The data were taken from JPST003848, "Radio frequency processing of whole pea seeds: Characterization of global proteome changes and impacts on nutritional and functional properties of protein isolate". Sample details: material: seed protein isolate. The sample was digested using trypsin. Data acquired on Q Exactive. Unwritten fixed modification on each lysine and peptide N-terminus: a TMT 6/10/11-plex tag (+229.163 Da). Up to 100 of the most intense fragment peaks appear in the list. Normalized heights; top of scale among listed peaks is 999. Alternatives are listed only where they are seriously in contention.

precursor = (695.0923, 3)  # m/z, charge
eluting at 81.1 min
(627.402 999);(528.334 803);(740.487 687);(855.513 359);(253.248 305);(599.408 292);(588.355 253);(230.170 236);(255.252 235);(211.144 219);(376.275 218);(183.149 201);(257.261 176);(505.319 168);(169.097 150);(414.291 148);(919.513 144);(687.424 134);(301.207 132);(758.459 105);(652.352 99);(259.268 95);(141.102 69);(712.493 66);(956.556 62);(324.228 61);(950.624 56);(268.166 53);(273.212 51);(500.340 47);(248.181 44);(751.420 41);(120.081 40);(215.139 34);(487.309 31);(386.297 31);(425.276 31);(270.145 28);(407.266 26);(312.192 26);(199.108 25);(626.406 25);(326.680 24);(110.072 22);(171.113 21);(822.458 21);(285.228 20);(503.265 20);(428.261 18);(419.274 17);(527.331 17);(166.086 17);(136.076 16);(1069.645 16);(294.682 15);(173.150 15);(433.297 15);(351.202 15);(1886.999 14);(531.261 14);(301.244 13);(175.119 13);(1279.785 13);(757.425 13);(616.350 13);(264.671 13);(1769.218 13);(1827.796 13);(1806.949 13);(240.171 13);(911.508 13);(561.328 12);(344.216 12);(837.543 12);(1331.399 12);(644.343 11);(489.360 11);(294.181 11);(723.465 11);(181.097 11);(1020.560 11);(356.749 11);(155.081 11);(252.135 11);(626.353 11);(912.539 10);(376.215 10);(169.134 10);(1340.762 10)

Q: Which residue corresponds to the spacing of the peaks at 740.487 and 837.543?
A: Subtraction gives 97.056, which matches the residue mass of proline (P) (97.053).

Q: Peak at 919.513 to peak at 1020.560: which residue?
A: That is a gap of 101.047, so it matches threonine (T) (residue mass 101.048).

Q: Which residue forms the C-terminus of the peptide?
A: Lysine, written K.

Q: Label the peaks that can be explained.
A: y1 +K at 376.275; y2 +E at 505.319; y3 +M(+15.99) at 652.352; y3^2 at 326.680; y4 +V at 751.420; y4^2 at 376.215; y5 +A at 822.458; y6 +P at 919.513; y7 +T at 1020.560; b1 +A at 301.207; b2 +I at 414.291; b3 +N at 528.334; b4 +V at 627.402; b5 +I at 740.487; b6 +P at 837.543; b7 +L at 950.624; y2-H2O at 487.309; y3-CH4SO at 588.355; y3-CH4SO^2 at 294.682; y4-CH4SO at 687.424; y4-CH4SO^2 at 344.216; y5-CH4SO at 758.459; y6-CH4SO at 855.513; y7-CH4SO at 956.556; y8-CH4SO at 1069.645; y10-CH4SO at 1279.785; b5-NH3 at 723.465; a1 at 273.212; a2 at 386.297; a3 at 500.340; a4 at 599.408; a5 at 712.493; int PA-CO at 141.102; int PA at 169.097; int AV at 171.113; int TP-H2O at 181.097; int IP-CO at 183.149; int TP at 199.108; int IP at 211.144; int LT at 215.139; int TPA-H2O at 252.135; int PAV at 268.166; int TPA at 270.145; int LTP-H2O at 294.181; int LTP at 312.192; int IPL at 324.228; int PLLT at 425.276; intact tag at 230.170

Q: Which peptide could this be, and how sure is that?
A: AINVIPLLTPAVM(+15.99)EK
Est. probability: 99%
Alternatives: nothing close